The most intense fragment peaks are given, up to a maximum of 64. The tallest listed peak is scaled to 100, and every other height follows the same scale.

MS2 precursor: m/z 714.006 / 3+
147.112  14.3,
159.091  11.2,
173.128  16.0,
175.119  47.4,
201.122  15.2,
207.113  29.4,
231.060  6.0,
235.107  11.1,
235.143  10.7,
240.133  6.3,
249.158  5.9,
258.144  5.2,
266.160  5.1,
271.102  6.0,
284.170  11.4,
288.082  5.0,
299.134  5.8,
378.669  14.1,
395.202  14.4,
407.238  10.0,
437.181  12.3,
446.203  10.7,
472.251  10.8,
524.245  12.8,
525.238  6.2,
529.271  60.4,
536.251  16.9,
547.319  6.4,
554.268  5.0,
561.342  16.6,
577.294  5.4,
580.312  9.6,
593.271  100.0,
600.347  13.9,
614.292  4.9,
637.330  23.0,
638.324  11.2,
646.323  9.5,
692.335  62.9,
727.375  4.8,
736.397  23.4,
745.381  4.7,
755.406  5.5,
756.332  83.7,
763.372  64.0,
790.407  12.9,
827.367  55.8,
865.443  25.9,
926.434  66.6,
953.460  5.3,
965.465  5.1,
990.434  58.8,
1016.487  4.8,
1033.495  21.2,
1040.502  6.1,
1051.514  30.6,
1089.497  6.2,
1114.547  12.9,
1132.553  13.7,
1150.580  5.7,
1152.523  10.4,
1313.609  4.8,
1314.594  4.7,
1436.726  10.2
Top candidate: ISGATFSVGSGSVYAYGVM[Oxidation]DR - confident, 99%
Modified residues: oxidation on M19 | Bond coverage: 11 of 20 | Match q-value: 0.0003 | From protein: Proteasome subunit beta type-5 (PSMB5, P28074) | Position in protein: 180-200 | Species: Homo sapiens | Stretches of unproven order: I1-S2, A4-F6, S7-S12, M19-D20
Ion assignments:
| m/z | ion |
|---|---|
| 173.128 | a2 |
| 175.119 | y1 |
| 201.122 | b2 |
| 207.113 | int. FS-CO |
| 235.107 | int. FS |
| 240.133 | b3-H2O |
| 258.144 | b3 |
| 378.669 | y6^2 |
| 437.181 | y3 |
| 472.251 | y4-CH4SO |
| 529.271 | y5-CH4SO |
| 536.251 | y4 |
| 577.294 | b6 |
| 593.271 | y5 |
| 646.323 | b7-H2O |
| 692.335 | y6-CH4SO |
| 745.381 | b8-H2O |
| 756.332 | y6 |
| 763.372 | y7-CH4SO |
| 827.367 | y7 |
| 926.434 | y8-CH4SO |
| 990.434 | y8 |
| 1033.495 | b12-H2O |
| 1051.514 | b12 |
| 1089.497 | y9 |
| 1132.553 | b13-H2O |
| 1150.580 | b13 |
| 1313.609 | y13-CH4SO |

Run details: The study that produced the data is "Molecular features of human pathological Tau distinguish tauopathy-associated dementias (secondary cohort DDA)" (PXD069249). The material is from Homo sapiens. Sample details: material: brain tissue, Brodmann area 39; extract: sarkosyl-insoluble fraction; clinical group: corticobasal degeneration. Digestion was done with trypsin. Spectra from Q Exactive HF, fragmentation method HCD.